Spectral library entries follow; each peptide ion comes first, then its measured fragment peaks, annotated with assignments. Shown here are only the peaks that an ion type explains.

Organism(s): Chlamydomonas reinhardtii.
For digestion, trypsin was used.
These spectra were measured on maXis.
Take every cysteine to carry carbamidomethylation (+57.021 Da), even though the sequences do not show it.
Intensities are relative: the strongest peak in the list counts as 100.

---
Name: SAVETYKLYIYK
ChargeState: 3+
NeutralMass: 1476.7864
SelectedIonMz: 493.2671
mzs: [131.0831, 136.0766, 147.1136, 159.0769, 310.1770, 546.3046, 568.3127, 586.3332, 601.8193, 610.8254, 660.3615, 695.8793, 699.4033, 827.4917, 1091.6273]
intensities: [100, 37, 66, 50, 60, 19, 36, 48, 42, 56, 48, 19, 37, 31, 28]
assignment: ["a2", "immonium Y", "y1", "b2", "y2", "y8^2", "y4-H2O", "y4", "y9-H2O^2", "y9^2", "y10^2", "y11^2", "y5", "y6", "y8"]
Assignment confidence: 0.99

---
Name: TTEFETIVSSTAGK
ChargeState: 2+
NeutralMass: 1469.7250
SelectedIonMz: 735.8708
mzs: [120.0816, 130.0875, 175.1078, 203.1049, 204.1340, 275.1731, 358.2089, 376.2197, 550.2811, 649.3480, 691.2932, 762.4438, 863.4831, 1139.5957]
intensities: [35, 87, 44, 29, 37, 34, 36, 49, 69, 92, 28, 32, 48, 100]
assignment: ["immonium F", "y1-NH3", "a2", "b2", "y2", "y3", "y4-H2O", "y4", "y6", "y7", "b6-H2O", "y8", "y9", "y11"]
Assignment confidence: 0.99